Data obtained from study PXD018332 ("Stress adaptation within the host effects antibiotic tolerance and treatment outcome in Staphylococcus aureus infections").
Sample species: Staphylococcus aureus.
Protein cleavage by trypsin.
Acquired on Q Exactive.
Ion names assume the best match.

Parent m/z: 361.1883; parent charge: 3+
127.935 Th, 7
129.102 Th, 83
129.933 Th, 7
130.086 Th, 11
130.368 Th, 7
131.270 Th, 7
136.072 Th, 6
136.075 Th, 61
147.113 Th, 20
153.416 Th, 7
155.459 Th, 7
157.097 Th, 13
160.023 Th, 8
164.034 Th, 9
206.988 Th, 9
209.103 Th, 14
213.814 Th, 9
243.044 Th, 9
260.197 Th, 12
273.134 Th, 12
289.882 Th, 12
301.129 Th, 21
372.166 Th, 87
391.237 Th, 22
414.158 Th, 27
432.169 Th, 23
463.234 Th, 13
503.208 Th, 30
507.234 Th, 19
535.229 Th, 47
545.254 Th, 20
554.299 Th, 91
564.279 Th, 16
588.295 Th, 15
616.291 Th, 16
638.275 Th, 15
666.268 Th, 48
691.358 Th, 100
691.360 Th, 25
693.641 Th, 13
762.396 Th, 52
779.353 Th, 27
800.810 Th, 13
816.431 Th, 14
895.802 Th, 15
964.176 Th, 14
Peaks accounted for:
147.113	y1+
260.197	y2+
391.237	y3+
554.299	y4+
691.360	y5+
762.396	y6+
463.234	y7++
157.097	b2+
130.086	y1-NH3+
129.102	a2+
372.166	internal YAH
432.169	internal HYM
503.208	internal AHYM
535.229	internal YAHY
545.254	internal HYML
136.075	Y immonium
Possible peptides:
1) GVYAHYMLK 0.99
Mods: none
Chemical formula: C51H76N12O12S
Backbone bonds with an ion: 7 of 8
Source protein: Glutamine--fructose-6-phosphate aminotransferase [isomerizing] (glmS, P64227)
Residues: 247-255
Taxon: Staphylococcus aureus
Order not fixed by the main ion series: G1-V2